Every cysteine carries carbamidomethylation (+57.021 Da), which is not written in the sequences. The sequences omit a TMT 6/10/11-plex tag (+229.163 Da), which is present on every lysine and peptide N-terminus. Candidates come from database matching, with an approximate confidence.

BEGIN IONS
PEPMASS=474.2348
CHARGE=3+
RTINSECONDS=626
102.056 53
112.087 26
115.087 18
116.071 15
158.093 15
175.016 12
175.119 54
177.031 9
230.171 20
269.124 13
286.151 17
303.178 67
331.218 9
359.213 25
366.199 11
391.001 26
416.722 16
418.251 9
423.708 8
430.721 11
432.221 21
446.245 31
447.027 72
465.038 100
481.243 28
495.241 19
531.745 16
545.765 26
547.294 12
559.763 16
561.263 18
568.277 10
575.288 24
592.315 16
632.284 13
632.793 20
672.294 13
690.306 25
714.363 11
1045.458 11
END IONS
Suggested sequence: ESEREEEQR
How sure: 0.99
Monoisotopic mass: 1419.6793 Da; Error: +2.3 ppm; Explained intensity: 58%; Cleavages seen: 8 of 8; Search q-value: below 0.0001; Protein's organism: Mus musculus; Observed mass: 1419.683 Da; Order taken from the database: none
Interpreted peaks:
* 303.18 = y2
* 175.12 = y1
* 102.06 = imm. E
* 446.25 = b2
* 112.09 = imm. R-17
* 359.21 = b1
* 690.31 = y5
* 575.29 = b3
* 432.22 = y3
* 230.17 = tag ion
* 495.24 = b6^2
* 561.26 = y4
* 286.15 = y2-17
* 559.76 = b7^2
* 531.75 = y8^2
* 158.09 = y1-17
* 672.29 = y5-18
* 547.29 = a3
* 366.20 = b4^2
* 714.36 = b4-17
* 1045.46 = y8-17
* 430.72 = b5^2
* 331.22 = a1
* 418.25 = a2
* 423.71 = y6^2

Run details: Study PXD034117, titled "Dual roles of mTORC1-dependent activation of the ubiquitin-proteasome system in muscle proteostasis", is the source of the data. This sample is of Mus musculus origin. The sample: material: skeletal muscle. Proteins were subjected to digestion with trypsin. Tandem mass spectra were obtained on Q Exactive HF.